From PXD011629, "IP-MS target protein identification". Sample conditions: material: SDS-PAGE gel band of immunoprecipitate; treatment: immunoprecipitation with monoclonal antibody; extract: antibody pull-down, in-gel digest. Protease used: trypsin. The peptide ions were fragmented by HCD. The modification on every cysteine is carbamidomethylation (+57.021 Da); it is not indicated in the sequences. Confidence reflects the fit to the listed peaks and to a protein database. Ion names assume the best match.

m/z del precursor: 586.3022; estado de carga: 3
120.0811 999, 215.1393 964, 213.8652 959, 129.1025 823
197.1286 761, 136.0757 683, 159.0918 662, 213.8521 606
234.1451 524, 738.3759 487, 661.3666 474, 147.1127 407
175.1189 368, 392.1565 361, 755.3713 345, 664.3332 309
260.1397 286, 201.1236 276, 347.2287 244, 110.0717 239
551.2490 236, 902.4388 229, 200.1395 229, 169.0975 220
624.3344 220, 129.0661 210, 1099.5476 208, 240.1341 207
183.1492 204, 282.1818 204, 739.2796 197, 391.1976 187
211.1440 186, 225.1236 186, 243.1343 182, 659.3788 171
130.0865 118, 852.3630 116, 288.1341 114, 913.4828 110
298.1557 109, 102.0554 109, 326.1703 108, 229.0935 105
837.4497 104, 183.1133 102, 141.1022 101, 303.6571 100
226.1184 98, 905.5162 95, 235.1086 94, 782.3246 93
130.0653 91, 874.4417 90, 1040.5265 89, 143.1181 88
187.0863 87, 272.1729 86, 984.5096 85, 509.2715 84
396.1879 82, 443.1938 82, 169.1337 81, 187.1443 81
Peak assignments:
ion	m/z
F immonium	120.0811
a2	215.1393
y1-H2O	129.1025
Y immonium	136.0757
W immonium	159.0918
y2	234.1451
y6	738.3759
y1	147.1127
internal NNY	392.1565
b6-H2O	755.3713
internal TW-CO	260.1397
internal LS	201.1236
y3	347.2287
b7-H2O	902.4388
y5	624.3344
y9	1099.5476
internal KDF	391.1976
b2-H2O	225.1236
b2	243.1343
y1-NH3	130.0865
internal TW	288.1341
a1	102.0554
b3-H2O	326.1703
internal NN	229.0935
y7	837.4497
internal LS-H2O	183.1133
y8	984.5096
Suggested sequence: EITWKDFVNNYLSK
Probability correct: 0.99
Modifications: none
Chemical formula: C82H121N19O24
Precursor error: +0.9 ppm
Bond coverage: 9 of 13
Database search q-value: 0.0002
Protein match: Mitochondrial inner membrane m-AAA protease component AFG3L2 (AFG3L2, Q9Y4W6)
Residues: 169-182
Protein's organism: Homo sapiens